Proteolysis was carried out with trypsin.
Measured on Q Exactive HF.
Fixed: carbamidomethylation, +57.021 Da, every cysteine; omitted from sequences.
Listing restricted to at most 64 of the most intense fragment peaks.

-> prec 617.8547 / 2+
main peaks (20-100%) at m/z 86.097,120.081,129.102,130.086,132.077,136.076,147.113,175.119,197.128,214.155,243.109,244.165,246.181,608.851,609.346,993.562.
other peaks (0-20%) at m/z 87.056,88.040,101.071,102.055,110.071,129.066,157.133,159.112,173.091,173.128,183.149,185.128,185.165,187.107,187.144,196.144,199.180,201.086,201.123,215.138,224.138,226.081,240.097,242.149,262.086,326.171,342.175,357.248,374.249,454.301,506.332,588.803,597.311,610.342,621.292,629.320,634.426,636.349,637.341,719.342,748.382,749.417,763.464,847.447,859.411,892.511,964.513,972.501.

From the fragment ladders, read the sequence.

The 2+ precursor ion, m/z 617.8547, has neutral mass 1233.695 Da.

Reading the y ions from the C-terminus, with water plus a proton (19.018) as the start:
y1 147.113: +128.095 = K
y2 246.181: +99.068 = V
y4 506.332: +260.151 = a gap (could be F + L/I, in either order)
y5 634.426: +128.094 = K
y6 763.464: +129.038 = E
y7 892.511: +129.047 = E
y8 993.562: +101.051 = T
The last y ion falls 241.14 short of MH+, which corresponds to a gap (could be L/I + Q, in either order)

Sequence with mass gaps: {241.14}TEEK{260.151}VK.

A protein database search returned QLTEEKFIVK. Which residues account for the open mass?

The gap of 241.14 is QL, calculated 241.143.
The gap of 260.151 is FI, calculated 260.152.
Peptide mass: 1233.697 Da (calculated).

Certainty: confident
Peak identities: y1-H2O at 129.102, precursor-NH3^2 at 609.346, y1 at 147.113, imm. L/I at 86.097, precursor-H2O^2 at 608.851, y8 at 993.562, imm. F at 120.081, a2 at 214.155, y1-NH3 at 130.086, LT-H2O internal at 197.128, y2 at 246.181, LT-CO internal at 187.144, a1 at 101.071, b2 at 242.149, b7-NH3 at 859.411, LT internal at 215.138, b2-H2O at 224.138, imm. E at 102.055, y7 at 892.511, b8-NH3 at 972.501, y6 at 763.464, y5 at 634.426, b3-NH3 at 326.171, y4 at 506.332